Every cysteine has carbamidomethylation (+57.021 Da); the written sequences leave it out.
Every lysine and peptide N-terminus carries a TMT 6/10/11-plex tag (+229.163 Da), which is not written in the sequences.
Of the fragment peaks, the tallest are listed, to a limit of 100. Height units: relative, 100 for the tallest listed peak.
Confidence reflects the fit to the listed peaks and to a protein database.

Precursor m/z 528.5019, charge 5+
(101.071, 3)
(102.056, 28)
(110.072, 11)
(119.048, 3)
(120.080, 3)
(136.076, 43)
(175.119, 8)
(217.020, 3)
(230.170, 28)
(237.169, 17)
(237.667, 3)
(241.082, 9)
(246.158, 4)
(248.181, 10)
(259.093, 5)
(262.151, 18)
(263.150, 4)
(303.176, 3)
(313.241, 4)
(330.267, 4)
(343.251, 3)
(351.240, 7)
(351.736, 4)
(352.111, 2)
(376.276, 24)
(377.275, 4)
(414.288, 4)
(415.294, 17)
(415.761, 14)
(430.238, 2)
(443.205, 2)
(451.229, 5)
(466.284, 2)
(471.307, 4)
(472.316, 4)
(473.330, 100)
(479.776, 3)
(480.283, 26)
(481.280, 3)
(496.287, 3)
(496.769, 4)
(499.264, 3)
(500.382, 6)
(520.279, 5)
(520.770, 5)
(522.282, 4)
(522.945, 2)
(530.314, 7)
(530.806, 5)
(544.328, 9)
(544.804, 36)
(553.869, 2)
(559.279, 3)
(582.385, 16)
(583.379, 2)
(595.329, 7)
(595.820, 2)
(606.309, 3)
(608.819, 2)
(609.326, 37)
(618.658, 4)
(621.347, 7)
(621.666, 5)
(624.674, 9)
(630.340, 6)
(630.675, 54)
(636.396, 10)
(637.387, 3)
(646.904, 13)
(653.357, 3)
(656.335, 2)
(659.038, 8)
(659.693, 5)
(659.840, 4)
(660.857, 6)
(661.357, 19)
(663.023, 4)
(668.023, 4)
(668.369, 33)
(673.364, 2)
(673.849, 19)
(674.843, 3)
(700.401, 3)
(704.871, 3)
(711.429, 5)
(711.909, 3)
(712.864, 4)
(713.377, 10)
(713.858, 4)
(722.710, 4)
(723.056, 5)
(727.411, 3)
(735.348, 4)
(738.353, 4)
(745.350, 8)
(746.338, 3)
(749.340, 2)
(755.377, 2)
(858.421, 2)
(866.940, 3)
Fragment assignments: 376.276: y1 +K, 473.330: y2 +P, 237.169: y2++, 636.396: y3 +Y, 553.869: y5++ +KI, 582.385: y6++ +G, 646.904: y7++ +E, 711.429: y8++ +E, 351.240: b3++ +GGK, 415.761: b4++ +E, 480.283: b5++ +E, 544.804: b6++ +E, 609.326: b7++ +E, 673.849: b8++ +E, 630.675: b11+++ +EGK, 668.369: b12+++ +I, 241.082: internal EE-H2O, 259.093: internal EE, 544.328: internal GKE, 102.056: immonium E, 136.076: immonium Y, 230.170: cleaved tag
Peptide call: GGKEEEEEEGKIYPK
Estimated probability: 0.99
Runners-up: -
Modifications: only the fixed ones; Elemental formula: C106[13C]16H196N22[15N]4O37; Calculated monoisotopic mass: 2637.4673 Da; Error: +2.2 ppm; Explained intensity: 59%; Cleavages seen: 12 of 14; Protein: Secretogranin-1 (Chgb, O35314); Location: 159-173

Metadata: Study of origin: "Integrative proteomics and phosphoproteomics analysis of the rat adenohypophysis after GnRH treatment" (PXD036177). The biological material was derived from Rattus norvegicus. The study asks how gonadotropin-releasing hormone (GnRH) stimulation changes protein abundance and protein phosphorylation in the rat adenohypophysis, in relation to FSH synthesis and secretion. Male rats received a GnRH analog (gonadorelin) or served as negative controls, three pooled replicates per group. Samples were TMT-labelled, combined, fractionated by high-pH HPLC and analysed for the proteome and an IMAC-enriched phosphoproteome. Conditions of this sample: material: adenohypophysis; multiplexed conditions: negative control and GnRH (gonadorelin) treated. The peptides result from digestion with trypsin. Instrument = Q Exactive HF; fragmentation = HCD.